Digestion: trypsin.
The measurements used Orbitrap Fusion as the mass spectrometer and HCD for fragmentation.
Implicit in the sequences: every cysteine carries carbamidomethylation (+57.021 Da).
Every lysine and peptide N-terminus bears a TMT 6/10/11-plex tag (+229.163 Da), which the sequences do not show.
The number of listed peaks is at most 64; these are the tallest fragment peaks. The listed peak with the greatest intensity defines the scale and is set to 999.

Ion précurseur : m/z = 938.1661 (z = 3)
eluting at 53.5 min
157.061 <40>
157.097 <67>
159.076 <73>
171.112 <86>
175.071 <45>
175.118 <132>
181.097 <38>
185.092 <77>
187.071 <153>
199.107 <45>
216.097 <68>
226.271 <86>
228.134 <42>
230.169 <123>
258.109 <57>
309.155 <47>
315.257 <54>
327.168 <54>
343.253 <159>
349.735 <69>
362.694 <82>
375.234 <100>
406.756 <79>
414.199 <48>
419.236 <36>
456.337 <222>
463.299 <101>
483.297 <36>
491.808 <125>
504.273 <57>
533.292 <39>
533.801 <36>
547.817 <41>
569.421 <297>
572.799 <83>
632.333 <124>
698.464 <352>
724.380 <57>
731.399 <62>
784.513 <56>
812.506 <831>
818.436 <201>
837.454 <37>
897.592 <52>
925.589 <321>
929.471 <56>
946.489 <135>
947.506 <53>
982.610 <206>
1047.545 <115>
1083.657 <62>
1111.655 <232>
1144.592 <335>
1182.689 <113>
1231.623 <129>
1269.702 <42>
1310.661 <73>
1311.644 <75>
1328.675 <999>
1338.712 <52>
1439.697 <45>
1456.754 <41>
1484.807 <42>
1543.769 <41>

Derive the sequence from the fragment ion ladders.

The neutral mass is 2811.476 Da for the 3+ precursor at m/z 938.1661.

y series, read from the C-terminus, starting from water plus a proton (19.018):
y1 175.118: +156.100 = R
y3 375.234: +200.116 = tentatively L/I + S, or T + V, order unknown
y4 504.273: +129.039 = E
y5 632.333: +128.060 = Q
y6 731.399: +99.066 = V
y7 818.436: +87.037 = S
y8 946.489: +128.053 = Q
y9 1047.545: +101.056 = T
y10 1144.592: +97.047 = P
y11 1231.623: +87.031 = S
y12 1328.675: +97.052 = P
y14 1543.769: +215.094 = tentatively N + T, or Q + S, order unknown
Taking the last y ion from MH+ leaves 1268.71 = an unassigned stretch

From the N-terminus, the b series, with one proton (1.007) as its origin:
b1 343.253: +342.246 = L/I with the terminal +229.16
b2 456.337: +113.084 = L/I
b3 569.421: +113.084 = L/I
b4 698.464: +129.043 = E
b5 812.506: +114.042 = N
b6 925.589: +113.083 = L/I
b7 982.610: +57.021 = G
b8 1111.655: +129.045 = E
b9 1182.689: +71.034 = A
b? 1484.807: +302.118 = an unassigned stretch

Given the precursor mass, the b ion at 1182.689 and the y ion at 1543.769 break bonds that are 87.03 apart: S

What the steps support is LLLENLGEAS[gap 215.094]PSPTQSVQE[gap 200.116]R; they leave the rest open. Read L as L or I.

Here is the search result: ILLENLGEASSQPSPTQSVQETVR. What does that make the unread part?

215.094 Da is SQ, whose residues add up to 215.091.
200.116 Da is TV, whose residues add up to 200.116.
The whole peptide comes to 2811.482 Da, against 2811.476 measured.

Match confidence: secure, 99%
Peaks accounted for:
1328.68 → y12+
812.51 → b5+
698.46 → b4+
1144.59 → y10+
925.59 → b6+
569.42 → b3+
1111.66 → b8+
456.34 → b2+
982.61 → b7+
818.44 → y7+
343.25 → b1+
187.07 → internal GE
946.49 → y8+
175.12 → y1+
1231.62 → y11+
632.33 → y5+
230.17 → whole tag
1047.55 → y9+
1182.69 → b9+
375.23 → y3+
171.11 → internal LG
572.80 → y10++
185.09 → internal PS
1311.64 → y12-NH3+
1310.66 → y12-H2O+
159.08 → internal AS
216.10 → internal SQ
157.10 → internal PS-CO
731.40 → y6+
1083.66 → a8+
258.11 → internal QE
504.27 → y4+
929.47 → y8-NH3+
784.51 → a5+
315.26 → a1+
327.17 → internal PTQ
897.59 → a6+
414.20 → internal ENLG
309.16 → internal PTQ-H2O
175.07 → internal SS
1439.70 → y13-NH3+
199.11 → internal PT
1484.81 → b12+
228.13 → internal NL
1543.77 → y14+
157.06 → internal SS-H2O
181.10 → internal PT-H2O